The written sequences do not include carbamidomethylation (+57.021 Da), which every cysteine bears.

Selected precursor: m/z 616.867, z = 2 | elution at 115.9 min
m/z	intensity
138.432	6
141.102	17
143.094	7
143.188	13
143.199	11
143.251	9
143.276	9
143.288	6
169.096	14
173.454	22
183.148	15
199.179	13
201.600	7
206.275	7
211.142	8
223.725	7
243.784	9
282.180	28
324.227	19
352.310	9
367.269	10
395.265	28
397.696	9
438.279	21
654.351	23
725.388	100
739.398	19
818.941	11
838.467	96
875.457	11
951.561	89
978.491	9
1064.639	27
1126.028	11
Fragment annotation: 438.279 (y4), 654.351 (y6 +TD), 725.388 (y7 +A), 838.467 (y8 +I), 951.561 (y9 +L), 1064.639 (y10 +I), 169.096 (b2 +AP), 282.180 (b3 +I), 395.265 (b4 +L), 141.102 (a2), 367.269 (a4), 183.148 (int. PI-CO), 211.142 (int. PI), 324.227 (int. PIL)
Top hit: APILIATDVASR(+6)
ID confidence: high
Lower-ranked matches: nothing close
Molecular formula: C48[13C]6H95N15O17
Intensity explained: 71%
Bond coverage: 6 of 11

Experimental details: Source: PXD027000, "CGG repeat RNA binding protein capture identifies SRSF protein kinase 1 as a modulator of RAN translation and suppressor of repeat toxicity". Sample organism: Homo sapiens. Triplex SILAC HEK293T, PP7-tagged RNA baits captured with PCP-3xFLAG on M2 FLAG beads; on-bead DTT reduction and trypsin digestion; 50 cm PepMap C18 nano-LC, 180 min gradient; Orbitrap Fusion. Conditions of this sample: strain: HEK293T; material: cells; extract: FLAG pull-down of PP7-tagged RNA. The digest was prepared with trypsin. Run on Orbitrap Fusion, fragmented with HCD.